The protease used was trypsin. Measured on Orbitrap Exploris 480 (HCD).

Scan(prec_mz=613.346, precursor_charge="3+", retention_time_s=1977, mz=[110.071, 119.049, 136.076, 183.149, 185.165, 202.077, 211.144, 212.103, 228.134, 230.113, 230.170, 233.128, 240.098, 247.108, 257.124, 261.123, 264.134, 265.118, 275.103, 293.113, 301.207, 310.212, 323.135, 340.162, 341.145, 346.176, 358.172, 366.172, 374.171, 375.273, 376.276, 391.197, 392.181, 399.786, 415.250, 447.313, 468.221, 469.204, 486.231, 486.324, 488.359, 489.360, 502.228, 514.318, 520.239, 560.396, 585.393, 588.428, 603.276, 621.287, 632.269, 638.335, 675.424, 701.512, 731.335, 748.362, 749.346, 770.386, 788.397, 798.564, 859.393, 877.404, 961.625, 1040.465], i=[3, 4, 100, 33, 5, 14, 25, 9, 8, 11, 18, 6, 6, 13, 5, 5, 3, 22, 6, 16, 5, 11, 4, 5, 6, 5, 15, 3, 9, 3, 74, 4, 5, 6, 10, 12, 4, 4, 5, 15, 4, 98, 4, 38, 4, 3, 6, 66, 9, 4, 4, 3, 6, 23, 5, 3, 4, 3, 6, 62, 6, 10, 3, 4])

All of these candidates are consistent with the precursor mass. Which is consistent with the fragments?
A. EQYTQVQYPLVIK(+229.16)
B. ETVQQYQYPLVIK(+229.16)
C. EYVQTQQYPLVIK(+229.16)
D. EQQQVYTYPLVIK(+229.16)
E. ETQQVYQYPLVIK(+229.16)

Answer: C (EYVQTQQYPLVIK(+229.16)). b and y ions matched in the spectrum: 10 for A, 10 for B, 14 for C, 9 for D and 10 for E.

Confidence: 99%
Assigned peaks: 136.076 is immonium Y, 489.360 is y(2), 376.276 is y(1), 588.428 is y(3), 798.564 is y(5), 183.149 is int PL-CO, 211.144 is int PL, 701.512 is y(4), 265.118 is a(2), 230.170 is cleaved tag, 293.113 is b(2), 358.172 is int QTQ, 230.113 is int QT, 310.212 is int PLV, 877.404 is b(7), 212.103 is int QT-H2O, 374.171 is b(3)-H2O, 603.276 is b(5)-H2O, 228.134 is int VQ, 399.786 is y(5) 2+, 859.393 is b(7)-H2O, 233.128 is int YP-CO, 275.103 is b(2)-H2O, 257.124 is int QQ, 486.231 is int QTQQ, 731.335 is b(6)-H2O, 261.123 is int YP, 340.162 is int QTQ-H2O, 392.181 is b(3), 520.239 is b(4), 621.287 is b(5), 749.346 is b(6), 502.228 is b(4)-H2O, 1040.465 is b(8), 391.197 is int YVQ, 961.625 is y(6)